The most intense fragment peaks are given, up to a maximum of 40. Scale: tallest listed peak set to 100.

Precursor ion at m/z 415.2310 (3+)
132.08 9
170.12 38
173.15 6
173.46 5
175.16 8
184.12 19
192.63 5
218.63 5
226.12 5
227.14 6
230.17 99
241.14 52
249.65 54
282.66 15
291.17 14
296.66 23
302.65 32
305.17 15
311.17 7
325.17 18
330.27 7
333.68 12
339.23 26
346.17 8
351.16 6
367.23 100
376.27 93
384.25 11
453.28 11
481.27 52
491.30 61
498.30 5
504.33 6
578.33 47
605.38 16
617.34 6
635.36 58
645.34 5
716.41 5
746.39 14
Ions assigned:
m/z 376.27: y1 +K(tmt)
m/z 491.30: y2 +D
m/z 578.33: y3 +S
m/z 635.36: y4 +G
m/z 367.23: b1 +(tmt)-H
m/z 184.12: b1(2+)
m/z 481.27: b2 +N
m/z 241.14: b2(2+)
m/z 305.17: b3(2+) +Q
m/z 333.68: b4(2+) +G
m/z 617.34: y4-H2O
m/z 746.39: y5-NH3
m/z 296.66: b3-NH3(2+)
m/z 325.17: b4-NH3(2+)
m/z 339.23: a1
m/z 453.28: a2
m/z 230.17: whole tag
First choice: (tmt)-HNQGSDK(tmt) (prob. 99%)
Mods: a TMT 6/10/11-plex tag on the N-terminus and a TMT 6/10/11-plex tag on K7; Monoisotopic mass: 1242.6722 Da; Explained intensity: 72%; Backbone bonds with an ion: 6 of 6; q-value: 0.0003; Neutral mass: 1242.671 Da; Order not shown by the fragments: none

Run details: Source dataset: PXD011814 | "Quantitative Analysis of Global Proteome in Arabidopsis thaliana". Sampled organism(s): Arabidopsis thaliana. Conditions of this sample: material: seedling. The enzyme used for digestion was trypsin. Acquisition: HCD on Q Exactive.